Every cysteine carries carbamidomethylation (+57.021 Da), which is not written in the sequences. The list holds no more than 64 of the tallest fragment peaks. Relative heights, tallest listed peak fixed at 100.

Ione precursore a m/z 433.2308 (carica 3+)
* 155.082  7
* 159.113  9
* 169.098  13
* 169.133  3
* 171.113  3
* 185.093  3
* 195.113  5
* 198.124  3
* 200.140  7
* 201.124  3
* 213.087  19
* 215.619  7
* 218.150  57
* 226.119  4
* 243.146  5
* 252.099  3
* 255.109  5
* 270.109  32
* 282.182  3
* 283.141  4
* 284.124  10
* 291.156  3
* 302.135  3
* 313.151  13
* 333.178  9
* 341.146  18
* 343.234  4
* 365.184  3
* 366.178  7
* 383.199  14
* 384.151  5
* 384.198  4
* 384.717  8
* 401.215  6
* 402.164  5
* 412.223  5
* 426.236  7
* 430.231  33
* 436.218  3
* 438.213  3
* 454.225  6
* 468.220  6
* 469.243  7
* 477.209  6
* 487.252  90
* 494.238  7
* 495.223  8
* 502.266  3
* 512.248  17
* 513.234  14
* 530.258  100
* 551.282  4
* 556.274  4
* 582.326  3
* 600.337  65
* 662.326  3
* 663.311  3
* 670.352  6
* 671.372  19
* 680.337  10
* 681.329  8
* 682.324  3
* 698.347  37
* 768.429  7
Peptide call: KNGTEPALGPDAK
ID confidence: secure, 99%
Competing matches: none found
Modifications: none
Chemical formula: C55H92N16O20
Theoretical neutral mass: 1296.6674 Da
Precursor mass error: +2.5 ppm
Matched intensity: 81%
Neutral mass: 1296.671 Da
Order not shown by the fragments: K1-N2, G3-T4, A12-K13
Ion assignments: 530.258 [b5] | 487.252 [y5] | 600.337 [y6] | 218.150 [y2] | 698.347 [b7] | 430.231 [y4] | 270.109 [internal-GPD] | 671.372 [y7] | 213.087 [internal-PD] | 341.146 [internal-GPDA] | 512.248 [b5-18] | 513.234 [b5-17] | 169.098 [internal-PA] | 284.124 [internal-PDA] | 680.337 [b7-18] | 333.178 [y3] | 384.717 [y8^2] | 215.619 [y4^2] | 768.429 [y8] | 200.140 [y2-18] | 469.243 [y5-18] | 155.082 [internal-GP] | 401.215 [b4] | 670.352 [a7] | 402.164 [internal-NGTE] | 243.146 [b2] | 412.223 [y4-18] | 551.282 [internal-PALGPD] | 283.141 [b3-17] | 226.119 [b2-17] | 171.113 [internal-LG] | 185.093 [internal-PD-28] | 582.326 [y6-18] | 502.266 [a5] | 201.124 [y2-17] | 282.182 [internal-PAL]

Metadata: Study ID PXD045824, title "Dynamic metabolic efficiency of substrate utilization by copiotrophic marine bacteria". Species in the dataset: Alteromonas macleodii and Ruegeria pomeroyi DSS-3. The sample: strain: DSS-3; material: cells; medium: acetate. Enzyme used for proteolysis: trypsin. Spectrometer: Orbitrap Fusion.